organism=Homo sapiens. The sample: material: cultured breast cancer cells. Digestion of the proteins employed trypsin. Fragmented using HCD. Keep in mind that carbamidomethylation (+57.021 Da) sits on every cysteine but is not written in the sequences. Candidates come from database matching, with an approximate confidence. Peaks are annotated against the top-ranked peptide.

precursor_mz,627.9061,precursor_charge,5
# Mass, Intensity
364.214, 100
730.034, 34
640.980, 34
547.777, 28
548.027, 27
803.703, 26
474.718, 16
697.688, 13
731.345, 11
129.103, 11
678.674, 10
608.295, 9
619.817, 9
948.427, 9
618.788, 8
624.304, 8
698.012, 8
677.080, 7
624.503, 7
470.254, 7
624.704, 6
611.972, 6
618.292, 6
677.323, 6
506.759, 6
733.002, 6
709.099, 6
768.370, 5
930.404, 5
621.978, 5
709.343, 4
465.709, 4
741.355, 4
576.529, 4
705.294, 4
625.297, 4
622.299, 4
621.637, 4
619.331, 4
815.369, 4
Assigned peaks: {"364.214": "y(6) 2+", "465.709": "b(9)-H2O 2+", "470.254": "y(8) 2+", "474.718": "b(9) 2+", "608.295": "b(12) 2+", "611.972": "y(17) 3+", "624.304": "prec-H2O 5+", "624.503": "prec-NH3 5+", "624.704": "prec-NH3 5+ M+1", "640.980": "y(18) 3+", "678.674": "y(19) 3+", "697.688": "y(20) 3+", "730.034": "y(21) 3+", "733.002": "b(22) 3+", "768.370": "y(22) 3+", "803.703": "b(24) 3+", "948.427": "b(9)"}
Interpretation: SSEKDSAKDPGISGEATRHGGEPDLRPEGR, good, 90%
Modifications: none; Monoisotopic mass: 3134.4977 Da; Error: -1.1 ppm; Backbone bonds with an ion: 8 of 29; Protein: Serine/threonine-protein kinase MRCK gamma (CDC42BPG, Q6DT37); Protein's organism: Homo sapiens; Residues whose order the peaks leave open: S1-K8, G14-E22, P23-D24, L25-R30